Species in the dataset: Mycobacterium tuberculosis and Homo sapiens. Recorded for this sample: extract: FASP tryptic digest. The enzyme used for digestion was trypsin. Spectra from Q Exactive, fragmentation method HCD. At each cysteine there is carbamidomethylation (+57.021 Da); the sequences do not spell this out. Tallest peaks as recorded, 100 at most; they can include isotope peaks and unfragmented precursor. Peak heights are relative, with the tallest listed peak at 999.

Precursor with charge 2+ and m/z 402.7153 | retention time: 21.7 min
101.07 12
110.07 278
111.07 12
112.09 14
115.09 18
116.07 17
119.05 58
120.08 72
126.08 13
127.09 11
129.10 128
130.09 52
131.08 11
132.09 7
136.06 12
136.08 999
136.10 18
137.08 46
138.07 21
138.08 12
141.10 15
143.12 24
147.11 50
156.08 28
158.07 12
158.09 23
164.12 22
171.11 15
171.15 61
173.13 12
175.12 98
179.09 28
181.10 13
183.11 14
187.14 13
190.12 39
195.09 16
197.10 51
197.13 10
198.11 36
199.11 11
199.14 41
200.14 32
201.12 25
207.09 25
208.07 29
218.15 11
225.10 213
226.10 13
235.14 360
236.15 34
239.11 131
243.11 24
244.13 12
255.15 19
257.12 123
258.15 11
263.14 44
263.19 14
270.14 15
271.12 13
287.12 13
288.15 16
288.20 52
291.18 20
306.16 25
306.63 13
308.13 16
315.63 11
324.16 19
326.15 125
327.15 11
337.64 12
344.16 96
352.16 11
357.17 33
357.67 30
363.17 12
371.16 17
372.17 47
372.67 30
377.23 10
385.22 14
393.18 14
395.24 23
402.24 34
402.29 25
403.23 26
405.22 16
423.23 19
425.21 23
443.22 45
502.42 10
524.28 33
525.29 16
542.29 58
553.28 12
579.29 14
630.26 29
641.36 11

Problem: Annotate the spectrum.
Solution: y2 at 257.12, y3 at 344.16, y4 at 443.22, y5 at 542.29, y6 at 641.36, b2 at 263.14, y2-H2O at 239.11, y3-H2O at 326.15, y4-H2O at 425.21, y5-H2O at 524.28, a2 at 235.14, int. VV-CO at 171.15, int. SH-CO at 197.10, int. VV at 199.14, int. SH-H2O at 207.09, int. SH at 225.10, int. VSH-H2O at 306.16, int. VSH at 324.16, int. VVSH at 423.23, immonium H at 110.07, immonium Y at 136.08, immonium H isotope at 111.07, immonium Y isotope at 137.08, int. SH isotope at 226.10, a2 isotope at 236.15, y3-H2O isotope at 327.15

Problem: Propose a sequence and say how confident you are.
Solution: YVVVSHT
Conf.: firm

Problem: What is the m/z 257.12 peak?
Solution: The m/z 257.12 peak is y2, meaning the last 2 residues (HT), charge 1+.

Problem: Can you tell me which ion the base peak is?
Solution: What appears at m/z 136.08 is immonium Y, namely the immonium ion of tyrosine.